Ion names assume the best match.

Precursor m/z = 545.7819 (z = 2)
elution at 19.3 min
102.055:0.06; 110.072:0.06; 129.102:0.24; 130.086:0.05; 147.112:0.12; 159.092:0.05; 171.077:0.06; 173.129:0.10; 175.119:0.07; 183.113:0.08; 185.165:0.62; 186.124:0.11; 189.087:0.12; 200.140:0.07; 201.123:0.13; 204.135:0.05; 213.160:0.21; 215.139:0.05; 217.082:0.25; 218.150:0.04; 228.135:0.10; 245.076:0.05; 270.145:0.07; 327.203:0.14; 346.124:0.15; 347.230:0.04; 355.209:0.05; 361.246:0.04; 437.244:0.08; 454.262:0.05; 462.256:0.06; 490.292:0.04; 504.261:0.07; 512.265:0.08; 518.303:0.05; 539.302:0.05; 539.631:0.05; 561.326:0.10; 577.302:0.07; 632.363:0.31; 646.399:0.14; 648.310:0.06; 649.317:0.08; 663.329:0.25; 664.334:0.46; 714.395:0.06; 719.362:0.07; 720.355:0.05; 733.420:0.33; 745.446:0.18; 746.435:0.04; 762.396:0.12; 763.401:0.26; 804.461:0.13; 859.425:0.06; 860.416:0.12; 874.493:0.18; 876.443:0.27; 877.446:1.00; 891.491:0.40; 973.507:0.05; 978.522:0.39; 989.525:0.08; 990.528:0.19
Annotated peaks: 632.363 -> y6, 217.082 -> b2, 129.102 -> y1-H2O, 874.493 -> y8, 745.446 -> y7, 346.124 -> b3, 147.112 -> y1, 189.087 -> a2, 561.326 -> y5, 989.525 -> y9, 102.055 -> imm E, 130.086 -> y1-NH3, 361.246 -> y3, 490.292 -> y4
Putative IDs:
1) TDELAAETIK (prob. 90%)
Modifications: none; Elemental formula: C46H79N11O19; Monoisotopic mass: 1089.5554 Da; Mass error: -5.6 ppm; Cleavages seen: 8 of 9; Organism: Cellulophaga lytica
Probable second peptide in the scan: VLNVSNDSLK (2+, m/z 544.80): 213.160 -> b2, 327.203 -> b3, 347.230 -> y3, 462.256 -> y4, 663.329 -> y6, 762.396 -> y7, 876.443 -> y8

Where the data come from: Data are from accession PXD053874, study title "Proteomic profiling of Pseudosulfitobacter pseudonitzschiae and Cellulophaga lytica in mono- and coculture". The study covers Cellulophaga lytica and Pseudosulfitobacter pseudonitzschiae. Cells harvested from RMAR agar plates, lysed in SDS/DTT buffer by sonication, digested using protein aggregation capture on microparticles; nano-LC (nLC1000) Orbitrap Exploris 480 data-dependent MS/MS, label-free quantification with MaxQuant. Proteins were digested with trypsin. Fragmentation: HCD; instrument: Orbitrap Exploris 480.